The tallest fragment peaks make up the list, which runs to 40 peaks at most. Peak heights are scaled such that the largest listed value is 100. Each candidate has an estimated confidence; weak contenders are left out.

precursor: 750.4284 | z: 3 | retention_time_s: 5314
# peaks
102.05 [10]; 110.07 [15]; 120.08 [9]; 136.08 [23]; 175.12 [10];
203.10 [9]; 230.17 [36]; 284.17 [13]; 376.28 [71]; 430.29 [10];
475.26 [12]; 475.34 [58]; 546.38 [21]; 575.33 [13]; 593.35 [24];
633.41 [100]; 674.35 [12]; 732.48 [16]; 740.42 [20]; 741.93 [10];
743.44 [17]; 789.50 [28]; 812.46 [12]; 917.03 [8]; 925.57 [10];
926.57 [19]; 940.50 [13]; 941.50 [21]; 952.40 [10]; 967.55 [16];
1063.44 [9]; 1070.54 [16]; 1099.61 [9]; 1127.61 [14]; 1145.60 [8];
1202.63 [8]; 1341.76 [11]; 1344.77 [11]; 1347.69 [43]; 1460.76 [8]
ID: TTLTGLRPGTEYGIGVSAVK(tmt) - confident, 99%
Modifications: a TMT 6/10/11-plex tag on K20 | Molecular formula: C97[13C]4H170N25[15N]O31 | Explained intensity: 64% | From protein: Tenascin C (TNC, A0ABI7X4E5) | Species: Felis catus | Neutral mass: 2248.263 Da | Order taken from the database: G5-R7, P8-E11, Y12-G13
Peaks accounted for: {"y_1": 376.28, "y_2": 475.34, "y_3": 546.38, "y_4": 633.41, "y_5": 732.48, "y_6": 789.50, "y_16^2": 917.03, "y_17^2": 967.55, "b_2": 203.10, "b_7": 743.44, "b_11": 1127.61, "b_13": 1347.69, "b_13^2": 674.35, "b_14": 1460.76, "a_11": 1099.61, "immonium E": 102.05, "immonium Y": 136.08, "whole tag": 230.17}

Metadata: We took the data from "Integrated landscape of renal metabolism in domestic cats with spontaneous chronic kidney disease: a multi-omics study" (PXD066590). This sample is of Felis catus origin. Recorded for this sample: material: kidney medulla. Proteins were digested with trypsin. Instrument of acquisition: Orbitrap Fusion Lumos.